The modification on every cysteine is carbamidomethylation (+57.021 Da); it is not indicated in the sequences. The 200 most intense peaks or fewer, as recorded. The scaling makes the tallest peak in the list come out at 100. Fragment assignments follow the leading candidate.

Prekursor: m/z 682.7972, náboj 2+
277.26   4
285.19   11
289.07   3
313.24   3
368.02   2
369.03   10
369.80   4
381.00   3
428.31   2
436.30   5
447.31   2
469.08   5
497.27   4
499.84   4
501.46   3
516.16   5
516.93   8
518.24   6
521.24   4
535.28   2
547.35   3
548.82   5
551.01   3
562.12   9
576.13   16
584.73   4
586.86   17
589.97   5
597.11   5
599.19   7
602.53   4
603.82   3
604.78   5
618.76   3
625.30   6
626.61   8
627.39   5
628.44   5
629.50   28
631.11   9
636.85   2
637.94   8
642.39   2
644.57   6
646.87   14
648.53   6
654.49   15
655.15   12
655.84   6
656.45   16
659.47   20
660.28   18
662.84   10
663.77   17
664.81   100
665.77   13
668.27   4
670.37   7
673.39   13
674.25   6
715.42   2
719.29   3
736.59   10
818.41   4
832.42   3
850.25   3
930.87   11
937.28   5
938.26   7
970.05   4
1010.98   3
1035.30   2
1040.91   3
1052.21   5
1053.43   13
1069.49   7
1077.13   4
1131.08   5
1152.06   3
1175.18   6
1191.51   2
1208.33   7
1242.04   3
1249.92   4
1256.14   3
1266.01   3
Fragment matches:
289.07: y2 +NR
436.30: y3 +M(ox)
369.03: y6++ +GNE
850.25: y7 +N
937.28: y8 +S
576.13: y10++ +VD
313.24: b4
428.31: b5 +D
629.50: b7 +SN
719.29: y6-NH3
832.42: y7-H2O
1035.30: y9-NH3
497.27: b6-H2O
668.27: b8-H2O
285.19: a4
Peptide: AAAVDSNGNEM(ox)NR
Confidence: firm, 99%
Elemental formula: C51H85N19O23S | Precursor error: +0.9 ppm | Share of listed intensity explained: 16% | Protein: phosphoglucomutase (alpha-D-glucose-1,6-bisphosphate-dependent) (KP509_39G013100, A0A8T2PY76) | Protein positions: 366-378 | Taxon: Ceratopteris richardii

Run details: Sample: Ceratopteris richardii. Sample details: run type: fraction series; material: frond extract; extract: native extract, size exclusion chromatography. Digestion was done with trypsin. Mass spectrometer: Orbitrap Fusion. The fragment scans are low resolution (about ±0.5 m/z).